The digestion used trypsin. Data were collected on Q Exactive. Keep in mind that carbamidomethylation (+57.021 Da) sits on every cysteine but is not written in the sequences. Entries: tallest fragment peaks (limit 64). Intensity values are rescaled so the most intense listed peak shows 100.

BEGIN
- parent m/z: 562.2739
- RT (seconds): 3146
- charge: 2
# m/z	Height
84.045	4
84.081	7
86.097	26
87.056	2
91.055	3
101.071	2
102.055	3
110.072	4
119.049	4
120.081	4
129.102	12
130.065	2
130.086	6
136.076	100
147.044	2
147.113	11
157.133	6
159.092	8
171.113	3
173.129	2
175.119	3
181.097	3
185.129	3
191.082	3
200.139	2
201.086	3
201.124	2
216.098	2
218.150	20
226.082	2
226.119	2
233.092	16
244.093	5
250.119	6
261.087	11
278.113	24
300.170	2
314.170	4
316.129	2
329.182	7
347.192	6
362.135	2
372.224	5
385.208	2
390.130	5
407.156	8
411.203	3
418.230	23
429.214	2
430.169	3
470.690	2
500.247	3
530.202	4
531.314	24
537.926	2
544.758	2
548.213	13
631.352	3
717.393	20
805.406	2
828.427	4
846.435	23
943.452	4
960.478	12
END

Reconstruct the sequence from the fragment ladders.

Precursor record: m/z 562.2739 | charge 2+ | neutral mass 1122.533 Da.

y series from the C-terminal end, starting value H2O + H+ (19.018):
y1 147.113: +128.095 = K
y2 218.150: +71.037 = A
y3 347.192: +129.042 = a gap consistent with E
y4 418.230: +71.038 = A
y5 531.314: +113.084 = L/I
y6 717.393: +186.079 = W
y7 846.435: +129.042 = E
y8 960.478: +114.043 = N
Subtract the last y ion from the whole peptide (MH+): 163.06 = Y

Series: b; read from: N-terminus; start: a proton (1.007):
b2 278.113: +277.106 = maybe N + Y; order not shown
b3 407.156: +129.043 = E

The steps fix YNEWLA<gap 129.042>AK, where a mass stands for residues that they leave open. L = Leu or Ile.

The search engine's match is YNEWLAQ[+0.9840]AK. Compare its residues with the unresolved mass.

Q[+0.9840] accounts for the 129.042 gap (calc. 129.043).
Its calculated mass is 1122.535 Da, and the precursor gives 1122.533.

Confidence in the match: near certain, 99%
Peak assignments:
136.076,imm. Y
86.097,imm. L/I
531.314,y5
278.113,b2
418.230,y4
846.435,y7
717.393,y6
218.150,y2
129.102,y1-H2O
960.478,y8
261.087,b2-NH3
147.113,y1
407.156,b3
159.092,imm. W
84.081,imm. K-NH3
329.182,y3-H2O
347.192,y3
130.086,y1-NH3
250.119,a2
157.133,int(LA-CO)
244.093,int(NE)
390.130,b3-NH3
314.170,int(LAQ[+0.9840])
84.045,imm. E-H2O
828.427,y7-H2O
943.452,y8-NH3
201.086,int(AQ[+0.9840])
102.055,imm. E
411.203,int(EWL-H2O)
430.169,int(NEW)
185.129,int(LA)
500.247,int(EWLA)
316.129,int(EW)
200.139,y2-H2O
201.124,y2-NH3
216.098,int(NE-CO)
226.082,int(NE-H2O)
385.208,int(LAQ[+0.9840]A)
87.056,imm. N
300.170,int(WL)
429.214,int(EWL)